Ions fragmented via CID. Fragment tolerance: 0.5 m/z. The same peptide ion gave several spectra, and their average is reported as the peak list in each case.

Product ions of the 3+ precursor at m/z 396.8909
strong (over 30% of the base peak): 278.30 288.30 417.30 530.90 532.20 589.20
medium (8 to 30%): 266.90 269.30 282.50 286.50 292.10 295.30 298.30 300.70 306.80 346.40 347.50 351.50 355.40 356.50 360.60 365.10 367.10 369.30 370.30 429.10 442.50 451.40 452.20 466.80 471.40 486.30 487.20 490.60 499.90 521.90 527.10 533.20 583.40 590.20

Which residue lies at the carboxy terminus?
R, arginine.

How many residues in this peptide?
The peptide is 10 residues long.

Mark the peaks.
y2 +LR (288.30), y3 +E (417.30), y4 +D (532.20), y5 +G (589.20), y5(2+) (295.30), y8(2+) +TEL (466.80), y9(2+) +K (530.90), b4 (487.20), b5(2+) +L (300.70), b8(2+) +GDE (451.40), y4 isotope (533.20), y5 isotope (590.20)

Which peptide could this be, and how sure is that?
1) KKTELGDELR (secure, 99%)

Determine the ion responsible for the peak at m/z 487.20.
The ion b4 gives the peak at m/z 487.20; it corresponds to the first 4 residues (KKTE), charge 1+.